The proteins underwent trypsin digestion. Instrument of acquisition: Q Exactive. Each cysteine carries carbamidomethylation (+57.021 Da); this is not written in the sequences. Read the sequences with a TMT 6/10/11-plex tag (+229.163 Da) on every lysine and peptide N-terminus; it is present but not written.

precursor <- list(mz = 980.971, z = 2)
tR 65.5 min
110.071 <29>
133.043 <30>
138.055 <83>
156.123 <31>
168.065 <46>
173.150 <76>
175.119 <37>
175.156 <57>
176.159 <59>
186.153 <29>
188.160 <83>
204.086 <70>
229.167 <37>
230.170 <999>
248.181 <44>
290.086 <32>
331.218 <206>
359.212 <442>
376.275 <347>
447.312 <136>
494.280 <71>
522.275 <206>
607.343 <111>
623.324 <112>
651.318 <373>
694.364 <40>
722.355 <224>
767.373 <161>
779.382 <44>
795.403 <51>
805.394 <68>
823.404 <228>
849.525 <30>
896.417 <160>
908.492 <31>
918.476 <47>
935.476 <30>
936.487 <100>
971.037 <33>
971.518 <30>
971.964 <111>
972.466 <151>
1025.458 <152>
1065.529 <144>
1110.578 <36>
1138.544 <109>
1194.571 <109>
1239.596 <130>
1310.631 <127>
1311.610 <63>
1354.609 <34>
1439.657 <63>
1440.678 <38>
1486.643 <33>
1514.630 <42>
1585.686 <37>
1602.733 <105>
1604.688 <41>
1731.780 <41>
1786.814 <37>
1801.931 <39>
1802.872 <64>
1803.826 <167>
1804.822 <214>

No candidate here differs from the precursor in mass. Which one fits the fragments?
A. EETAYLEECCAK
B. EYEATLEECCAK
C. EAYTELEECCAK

Which one? B, EYEATLEECCAK. b and y ions matched: 17 for A, 21 for B and 17 for C.

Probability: 99%
Fragment annotation: 376.275 -> y_1, 447.312 -> y_2, 607.343 -> y_3, 767.373 -> y_4, 896.417 -> y_5, 1025.458 -> y_6, 1138.544 -> y_7, 1239.596 -> y_8, 1310.631 -> y_9, 1439.657 -> y_10, 1602.733 -> y_11, 359.212 -> b_1, 522.275 -> b_2, 651.318 -> b_3, 722.355 -> b_4, 823.404 -> b_5, 936.487 -> b_6, 1065.529 -> b_7, 1194.571 -> b_8, 1354.609 -> b_9, 1514.630 -> b_10, 805.394 -> b_5-H2O, 918.476 -> b_6-H2O, 331.218 -> a_1, 494.280 -> a_2, 623.324 -> a_3, 694.364 -> a_4, 795.403 -> a_5, 908.492 -> a_6, 1486.643 -> a_10, 971.964 -> p-H2O²⁺, 972.466 -> p-NH3²⁺, 133.043 -> imm C(cam), 230.170 -> tag ion